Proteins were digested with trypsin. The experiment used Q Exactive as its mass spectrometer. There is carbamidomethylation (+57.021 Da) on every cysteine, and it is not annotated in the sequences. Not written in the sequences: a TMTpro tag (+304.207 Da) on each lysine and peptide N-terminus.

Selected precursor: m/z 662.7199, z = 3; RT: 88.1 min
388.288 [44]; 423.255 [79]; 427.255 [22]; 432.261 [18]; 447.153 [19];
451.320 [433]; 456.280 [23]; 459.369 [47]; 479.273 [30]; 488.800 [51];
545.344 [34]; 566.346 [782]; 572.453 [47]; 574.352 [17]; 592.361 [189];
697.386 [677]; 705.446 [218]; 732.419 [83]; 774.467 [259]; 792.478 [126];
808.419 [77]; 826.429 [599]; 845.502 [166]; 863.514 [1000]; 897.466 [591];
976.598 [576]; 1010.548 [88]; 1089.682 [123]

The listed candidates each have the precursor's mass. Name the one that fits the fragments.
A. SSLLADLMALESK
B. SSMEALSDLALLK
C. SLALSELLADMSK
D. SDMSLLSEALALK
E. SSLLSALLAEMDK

Select E (SSLLSALLAEMDK). Tally of matched b and y ions: 4 for A, 2 for B, 1 for C, 1 for D and 13 for E.

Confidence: 0.99
Peak labels:
m/z 427.255: internal LLAE
m/z 447.153: internal AEMD
m/z 451.320: y1
m/z 479.273: b2
m/z 566.346: y2
m/z 574.352: b3-H2O
m/z 592.361: b3
m/z 697.386: y3
m/z 705.446: b4
m/z 774.467: b5-H2O
m/z 792.478: b5
m/z 808.419: y4-H2O
m/z 826.429: y4
m/z 845.502: b6-H2O
m/z 863.514: b6
m/z 897.466: y5
m/z 976.598: b7
m/z 1010.548: y6
m/z 1089.682: b8